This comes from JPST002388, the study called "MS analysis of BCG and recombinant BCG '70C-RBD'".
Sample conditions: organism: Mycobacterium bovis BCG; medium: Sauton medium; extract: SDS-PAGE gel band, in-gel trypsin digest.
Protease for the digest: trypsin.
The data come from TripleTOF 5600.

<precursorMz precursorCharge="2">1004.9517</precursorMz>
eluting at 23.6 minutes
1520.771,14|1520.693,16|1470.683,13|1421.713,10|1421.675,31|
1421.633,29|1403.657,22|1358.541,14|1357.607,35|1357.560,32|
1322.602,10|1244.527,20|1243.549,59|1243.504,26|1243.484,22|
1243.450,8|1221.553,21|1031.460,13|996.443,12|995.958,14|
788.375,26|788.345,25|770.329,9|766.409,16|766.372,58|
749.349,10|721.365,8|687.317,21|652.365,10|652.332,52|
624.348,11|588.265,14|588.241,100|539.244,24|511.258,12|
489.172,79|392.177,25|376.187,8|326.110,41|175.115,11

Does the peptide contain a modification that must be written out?
Yes. The peptide carries the following: trioxidation on C15.

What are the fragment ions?
y1 at 175.115, y2 at 326.110, internal DFI at 376.187, b3 at 392.177, y3 at 489.172, b4 at 539.244, y4 at 588.241, b5 at 652.332, y5 at 687.317, b6-NH3 at 749.349, b6 at 766.372, y6 at 788.375, parent-H2O(2+) at 995.958, parent-NH3(2+) at 996.443, y8 at 1031.460, b10 at 1221.553, y10 at 1243.504, b11 at 1322.602, y11 at 1357.560, b12-H2O at 1403.657, b12 at 1421.675, b13 at 1520.693

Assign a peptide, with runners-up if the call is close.
LYDFINPDDQTVVYC(triox)R
Match confidence: strong
Competing matches: n/a

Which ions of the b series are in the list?
b3, b4, b5, b6, b10, b11, b12 and b13.

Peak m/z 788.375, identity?
Assignment for m/z 788.375: y6, i.e. the last 6 residues (TVVYCR), charge 1+.

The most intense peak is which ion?
For m/z 588.241, the assignment is y4: the last 4 residues (VYCR), charge 1+.